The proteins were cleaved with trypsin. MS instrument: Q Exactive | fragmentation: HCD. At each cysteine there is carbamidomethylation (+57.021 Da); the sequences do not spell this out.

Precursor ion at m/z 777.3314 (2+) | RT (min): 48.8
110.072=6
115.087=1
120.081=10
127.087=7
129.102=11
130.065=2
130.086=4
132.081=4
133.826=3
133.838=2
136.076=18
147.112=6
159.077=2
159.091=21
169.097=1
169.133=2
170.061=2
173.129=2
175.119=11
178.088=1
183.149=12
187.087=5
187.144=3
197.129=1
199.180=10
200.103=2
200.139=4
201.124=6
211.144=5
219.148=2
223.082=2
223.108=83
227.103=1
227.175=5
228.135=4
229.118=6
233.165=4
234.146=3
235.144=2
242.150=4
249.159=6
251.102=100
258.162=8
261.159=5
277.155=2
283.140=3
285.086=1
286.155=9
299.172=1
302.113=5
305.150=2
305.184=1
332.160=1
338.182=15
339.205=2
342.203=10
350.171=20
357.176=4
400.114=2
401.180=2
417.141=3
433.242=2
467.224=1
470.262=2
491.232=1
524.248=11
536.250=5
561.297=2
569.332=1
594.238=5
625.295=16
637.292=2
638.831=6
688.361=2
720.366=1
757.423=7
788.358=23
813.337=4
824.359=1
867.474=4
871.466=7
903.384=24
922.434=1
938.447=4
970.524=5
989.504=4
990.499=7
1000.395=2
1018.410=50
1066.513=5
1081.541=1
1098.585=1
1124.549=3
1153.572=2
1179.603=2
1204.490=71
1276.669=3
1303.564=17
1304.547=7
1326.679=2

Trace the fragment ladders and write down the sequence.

The uncharged mass of the precursor at m/z 777.3314 (2+) is 1552.648 Da.

y ions read from the C-terminal end; the starting point is water plus a proton (19.018):
y1 175.119: +156.101 = R
y2 338.182: +163.063 = Y
y3 467.224: +129.042 = E
y4 524.248: +57.024 = G
y5 625.295: +101.047 = T
y6 788.358: +163.063 = Y
y7 903.384: +115.026 = D
y8 1018.410: +115.026 = D
y9 1204.490: +186.080 = W
y10 1303.564: +99.074 = V
Difference between MH+ and the last y ion: 250.09 = a mass that would fit S + Y

Reading from the N-terminal end, the b series starts at a proton (1.007):
b2 251.102: +250.095 = a mass that would fit S + Y
b3 350.171: +99.069 = V
b4 536.250: +186.079 = W

Putting the steps together: [250.095]VWDDYTGEYR. This is not a full sequence.

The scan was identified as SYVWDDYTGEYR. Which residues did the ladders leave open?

250.095: SY, 250.095 by calculation
Its calculated mass is 1552.647 Da, and the precursor gives 1552.648.

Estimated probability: 0.99
Annotation: Imm-Y = 136.076 | TG internal = 159.077 | Imm-W = 159.091 | y1 = 175.119 | a2 = 223.108 | b2 = 251.102 | VW-CO internal = 258.162 | VW internal = 286.155 | WD internal = 302.113 | b3-H2O = 332.160 | y2 = 338.182 | b3 = 350.171 | VWD internal = 401.180 | WDD internal = 417.141 | y3 = 467.224 | y4 = 524.248 | b4 = 536.250 | y9-NH3^2+ = 594.238 | y5 = 625.295 | y6 = 788.358 | y7 = 903.384 | y8-H2O = 1000.395 | y8 = 1018.410 | y9 = 1204.490 | y10 = 1303.564